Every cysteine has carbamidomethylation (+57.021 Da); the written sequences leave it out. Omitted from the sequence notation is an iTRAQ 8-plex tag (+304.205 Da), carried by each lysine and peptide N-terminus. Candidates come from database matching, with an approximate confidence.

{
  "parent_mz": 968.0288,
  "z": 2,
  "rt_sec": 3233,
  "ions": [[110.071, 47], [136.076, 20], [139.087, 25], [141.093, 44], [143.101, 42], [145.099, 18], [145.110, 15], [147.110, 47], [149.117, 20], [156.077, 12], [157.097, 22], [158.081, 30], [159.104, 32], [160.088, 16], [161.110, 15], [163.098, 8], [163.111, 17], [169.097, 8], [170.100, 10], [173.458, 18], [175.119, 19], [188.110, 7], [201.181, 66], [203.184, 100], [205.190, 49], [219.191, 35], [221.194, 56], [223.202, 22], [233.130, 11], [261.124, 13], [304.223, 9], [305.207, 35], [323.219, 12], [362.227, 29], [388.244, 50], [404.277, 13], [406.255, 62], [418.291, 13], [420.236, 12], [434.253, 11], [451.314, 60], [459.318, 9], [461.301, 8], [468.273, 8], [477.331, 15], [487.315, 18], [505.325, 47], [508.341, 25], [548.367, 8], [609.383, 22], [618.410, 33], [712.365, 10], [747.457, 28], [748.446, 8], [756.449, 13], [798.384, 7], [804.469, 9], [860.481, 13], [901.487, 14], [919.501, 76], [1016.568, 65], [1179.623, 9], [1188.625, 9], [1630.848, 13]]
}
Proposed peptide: TVLEGDPYFTGK
Assignment confidence: almost certain, 99%
Calculated mass: 1934.0611 Da
Precursor neutral mass: 1934.043 Da
Labelled peaks: imm Y 136.076, b1 406.255, y1 451.314, a2 477.331, b2-H2O 487.315, b2 505.325, y2 508.341, y3 609.383, b3 618.410, b4 747.457, y4 756.449, b5 804.469, b6-H2O 901.487, b6 919.501, b7 1016.568, b8 1179.623, y8 1188.625

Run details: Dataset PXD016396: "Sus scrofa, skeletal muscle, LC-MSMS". The origin of the sample is Sus scrofa domesticus. Digestion: trypsin. Recorded with HCD fragmentation (instrument: Orbitrap Fusion).